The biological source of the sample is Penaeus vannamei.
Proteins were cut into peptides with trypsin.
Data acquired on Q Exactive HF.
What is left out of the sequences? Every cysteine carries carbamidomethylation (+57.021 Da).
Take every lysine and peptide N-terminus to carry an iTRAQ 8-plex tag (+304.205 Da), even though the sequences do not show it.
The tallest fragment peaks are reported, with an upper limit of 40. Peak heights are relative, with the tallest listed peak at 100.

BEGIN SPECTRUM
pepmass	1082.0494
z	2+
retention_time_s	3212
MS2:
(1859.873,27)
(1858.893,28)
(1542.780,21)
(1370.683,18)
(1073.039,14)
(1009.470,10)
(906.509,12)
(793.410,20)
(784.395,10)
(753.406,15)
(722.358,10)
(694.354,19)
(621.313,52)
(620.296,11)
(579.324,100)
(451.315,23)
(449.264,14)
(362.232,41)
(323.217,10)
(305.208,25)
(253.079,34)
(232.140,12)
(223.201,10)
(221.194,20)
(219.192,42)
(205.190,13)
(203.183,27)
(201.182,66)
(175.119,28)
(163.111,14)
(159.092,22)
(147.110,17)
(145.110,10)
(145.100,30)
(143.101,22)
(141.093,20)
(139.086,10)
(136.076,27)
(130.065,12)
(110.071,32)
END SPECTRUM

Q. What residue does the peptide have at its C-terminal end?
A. Arginine (R)

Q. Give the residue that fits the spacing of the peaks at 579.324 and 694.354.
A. Gap: 115.030 | Match: aspartate (D) | Residue mass: 115.027

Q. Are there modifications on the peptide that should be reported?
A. No, there is none to report.

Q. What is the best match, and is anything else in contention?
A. GSGDTASETFLVDFTVGR
Assignment confidence: 99%

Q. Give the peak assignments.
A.
175.12: y1
232.14: y2
362.23: b1
449.26: b2
579.32: y5
621.31: b4
694.35: y6
722.36: b5
793.41: b6
906.51: y8
1009.47: b8
1073.04: parent-H2O(2+)
1370.68: b11
1542.78: y14

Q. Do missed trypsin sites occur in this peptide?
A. None.

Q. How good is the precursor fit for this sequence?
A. The expected m/z is 1082.0472, making the error +2.0 ppm.

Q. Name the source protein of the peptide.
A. VWFA domain-containing protein (C7M84_023861, A0A423U2M5), residues 454 to 471.